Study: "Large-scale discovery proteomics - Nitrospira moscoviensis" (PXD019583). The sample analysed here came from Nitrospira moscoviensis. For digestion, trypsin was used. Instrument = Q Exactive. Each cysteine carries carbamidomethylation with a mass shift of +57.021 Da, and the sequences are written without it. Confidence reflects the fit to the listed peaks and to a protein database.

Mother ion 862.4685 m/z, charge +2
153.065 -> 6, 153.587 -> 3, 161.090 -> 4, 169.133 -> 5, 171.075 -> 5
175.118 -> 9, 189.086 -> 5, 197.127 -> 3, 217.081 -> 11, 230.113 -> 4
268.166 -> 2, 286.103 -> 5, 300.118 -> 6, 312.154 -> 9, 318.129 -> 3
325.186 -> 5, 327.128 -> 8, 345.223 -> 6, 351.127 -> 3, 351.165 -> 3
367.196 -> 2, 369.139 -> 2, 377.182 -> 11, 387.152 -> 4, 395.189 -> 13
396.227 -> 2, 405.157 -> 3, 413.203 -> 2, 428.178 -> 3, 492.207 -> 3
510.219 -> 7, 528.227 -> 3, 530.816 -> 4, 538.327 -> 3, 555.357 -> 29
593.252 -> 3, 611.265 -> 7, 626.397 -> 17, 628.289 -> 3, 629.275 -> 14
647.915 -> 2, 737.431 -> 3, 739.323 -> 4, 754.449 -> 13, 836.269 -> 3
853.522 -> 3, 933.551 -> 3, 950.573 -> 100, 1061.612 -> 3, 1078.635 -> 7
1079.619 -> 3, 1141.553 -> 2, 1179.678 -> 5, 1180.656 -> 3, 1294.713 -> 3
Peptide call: QLSTDTQPVQAPLGLR
Certainty: 99%
Alternative assignments: nothing close
Mods: none | Elemental formula: C74H126N22O25 | Share of listed intensity explained: 73% | Bonds covered: 10 of 15 | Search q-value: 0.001 | Protein match: Uncharacterized protein (NITMOv2_1058, A0A0K2G9F8) | Location: 312-327 | Measured neutral mass: 1722.922 Da | Specificity: one end was not made by the enzyme
Fragment matches:
161.090,int(ST-CO)
169.133,int(PV-CO)
171.075,int(ST-H2O)
175.118,y1
189.086,int(ST)
197.127,int(PV)
217.081,int(TD)
230.113,int(TQ)
268.166,int(PLG)
300.118,int(TDT-H2O)
312.154,b3-NH3
318.129,int(TDT)
325.186,int(QPV)
345.223,y3
405.157,int(STDT)
413.203,b4-NH3
528.227,b5-NH3
538.327,y5-NH3
555.357,y5
626.397,y6
628.289,b6-H2O
629.275,b6-NH3
737.431,y7-NH3
754.449,y7
853.522,y8
933.551,y9-NH3
950.573,y9
1061.612,y10-NH3
1078.635,y10
1179.678,y11
1294.713,y12